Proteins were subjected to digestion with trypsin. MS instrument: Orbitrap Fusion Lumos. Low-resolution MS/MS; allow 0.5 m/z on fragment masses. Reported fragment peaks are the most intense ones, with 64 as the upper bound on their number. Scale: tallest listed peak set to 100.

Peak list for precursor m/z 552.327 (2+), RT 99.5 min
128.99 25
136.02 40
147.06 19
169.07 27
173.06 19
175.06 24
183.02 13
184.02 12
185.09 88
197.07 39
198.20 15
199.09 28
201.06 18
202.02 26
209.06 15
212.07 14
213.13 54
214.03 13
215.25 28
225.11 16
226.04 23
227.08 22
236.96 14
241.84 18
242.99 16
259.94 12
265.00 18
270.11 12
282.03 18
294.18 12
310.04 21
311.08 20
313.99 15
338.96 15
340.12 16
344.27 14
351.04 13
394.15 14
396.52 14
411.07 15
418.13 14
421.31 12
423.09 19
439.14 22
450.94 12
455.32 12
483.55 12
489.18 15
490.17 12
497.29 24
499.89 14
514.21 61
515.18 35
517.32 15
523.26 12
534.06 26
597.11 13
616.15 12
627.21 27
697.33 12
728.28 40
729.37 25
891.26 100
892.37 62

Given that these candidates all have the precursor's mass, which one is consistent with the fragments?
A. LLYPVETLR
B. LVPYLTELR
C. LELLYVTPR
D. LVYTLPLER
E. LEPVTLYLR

D
For the b and y ions, the match counts are 4 for A, 5 for B, 3 for C, 7 for D and 5 for E.

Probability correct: 98%
Labelled peaks: 136.02 is Imm-Y, 175.06 is y1, 185.09 is a2, 213.13 is b2, 514.21 is y4, 627.21 is y5, 728.28 is y6, 891.26 is y7, 892.37 is y7 isotope